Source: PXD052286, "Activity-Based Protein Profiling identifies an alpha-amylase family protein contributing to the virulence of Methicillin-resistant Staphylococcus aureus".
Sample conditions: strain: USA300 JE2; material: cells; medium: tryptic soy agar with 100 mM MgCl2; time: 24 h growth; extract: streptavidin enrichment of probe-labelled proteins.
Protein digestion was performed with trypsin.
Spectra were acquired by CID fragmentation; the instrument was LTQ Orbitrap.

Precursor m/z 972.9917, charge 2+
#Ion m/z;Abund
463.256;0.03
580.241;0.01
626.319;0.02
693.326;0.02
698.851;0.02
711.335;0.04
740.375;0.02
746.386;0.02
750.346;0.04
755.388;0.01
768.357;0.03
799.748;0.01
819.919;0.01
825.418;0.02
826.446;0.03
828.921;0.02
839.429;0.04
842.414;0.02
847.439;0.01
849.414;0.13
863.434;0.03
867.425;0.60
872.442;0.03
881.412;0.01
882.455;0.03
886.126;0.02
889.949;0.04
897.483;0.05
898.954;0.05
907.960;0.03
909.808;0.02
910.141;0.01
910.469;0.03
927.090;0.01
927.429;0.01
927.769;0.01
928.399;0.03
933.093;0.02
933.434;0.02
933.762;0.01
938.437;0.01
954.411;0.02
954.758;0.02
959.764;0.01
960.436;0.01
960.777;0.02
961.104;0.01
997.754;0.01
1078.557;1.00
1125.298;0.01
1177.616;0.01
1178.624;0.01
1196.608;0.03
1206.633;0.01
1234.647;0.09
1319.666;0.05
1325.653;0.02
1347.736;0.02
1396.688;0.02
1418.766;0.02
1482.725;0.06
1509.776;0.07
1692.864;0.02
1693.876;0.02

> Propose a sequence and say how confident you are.
SYFEALGVPAGQVYPIAY
Probability: 99%

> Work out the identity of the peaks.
{"463.256": "y(4)", "626.319": "y(5)", "910.469": "y(8)", "1078.557": "y(10)", "1177.616": "y(11)", "1234.647": "y(12)", "1347.736": "y(13)", "1418.766": "y(14)", "711.335": "b(6)", "768.357": "b(7)", "867.425": "b(8)", "1319.666": "b(13)", "1482.725": "b(14)", "1692.864": "b(16)", "580.241": "b(5)-18", "693.326": "b(6)-18", "750.346": "b(7)-18", "849.414": "b(8)-18", "839.429": "a(8)", "1178.624": "y(11) M+1", "1693.876": "b(16) M+1"}